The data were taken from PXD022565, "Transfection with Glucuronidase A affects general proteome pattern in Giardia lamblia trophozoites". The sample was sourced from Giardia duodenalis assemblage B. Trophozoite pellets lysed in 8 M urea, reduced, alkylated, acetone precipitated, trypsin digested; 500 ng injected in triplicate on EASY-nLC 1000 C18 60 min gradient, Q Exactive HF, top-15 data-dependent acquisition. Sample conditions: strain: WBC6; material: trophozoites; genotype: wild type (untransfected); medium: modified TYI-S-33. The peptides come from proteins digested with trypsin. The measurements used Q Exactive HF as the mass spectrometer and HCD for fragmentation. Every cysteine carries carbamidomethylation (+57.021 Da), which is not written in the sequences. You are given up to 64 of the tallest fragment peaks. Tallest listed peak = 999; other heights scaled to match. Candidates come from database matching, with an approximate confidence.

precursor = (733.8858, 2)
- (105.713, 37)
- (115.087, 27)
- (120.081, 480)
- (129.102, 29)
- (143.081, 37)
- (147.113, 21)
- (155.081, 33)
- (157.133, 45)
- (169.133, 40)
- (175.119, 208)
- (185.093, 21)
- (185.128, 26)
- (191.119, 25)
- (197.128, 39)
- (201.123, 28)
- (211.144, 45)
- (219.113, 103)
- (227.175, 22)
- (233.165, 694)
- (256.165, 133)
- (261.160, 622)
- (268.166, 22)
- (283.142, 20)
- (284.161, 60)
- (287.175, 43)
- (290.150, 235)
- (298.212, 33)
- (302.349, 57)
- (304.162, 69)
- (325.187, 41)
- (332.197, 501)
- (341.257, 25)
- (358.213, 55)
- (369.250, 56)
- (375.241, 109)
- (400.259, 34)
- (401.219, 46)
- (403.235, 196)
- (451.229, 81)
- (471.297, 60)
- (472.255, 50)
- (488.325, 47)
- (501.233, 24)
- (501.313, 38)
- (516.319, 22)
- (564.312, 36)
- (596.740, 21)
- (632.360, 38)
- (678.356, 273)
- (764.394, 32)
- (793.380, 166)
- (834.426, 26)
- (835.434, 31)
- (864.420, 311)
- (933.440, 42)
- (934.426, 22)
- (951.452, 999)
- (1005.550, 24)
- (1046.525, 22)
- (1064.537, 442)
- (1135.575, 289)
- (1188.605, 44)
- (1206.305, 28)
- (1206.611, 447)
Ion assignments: internal AA-CO at 115.087, Imm-F at 120.081, internal AA at 143.081, internal AL-CO at 157.133, y1 at 175.119, internal AL at 185.128, internal FA-CO at 191.119, internal LS at 201.123, internal FA at 219.113, a2 at 233.165, internal AAL at 256.165, b2 at 261.160, internal FAA at 290.150, y2 at 304.162, b3 at 332.197, a4 at 375.241, b4 at 403.235, y3 at 451.229, a5 at 488.325, b5 at 516.319, y4 at 564.312, y5 at 678.356, y6 at 793.380, y7 at 864.420, y8-H2O at 933.440, y8-NH3 at 934.426, y8 at 951.452, y9-H2O at 1046.525, y9 at 1064.537, y10 at 1135.575, y11-H2O at 1188.605, y11 at 1206.611
Proposed peptide: LFAALSADNLFER
Estimated probability: 0.99
Other contenders: none found
Chemical formula: C67H103N17O20
Calculated monoisotopic mass: 1465.7565 Da
Backbone bonds with an ion: 11 of 12
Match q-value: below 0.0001
Order not shown by the fragments: L1-F2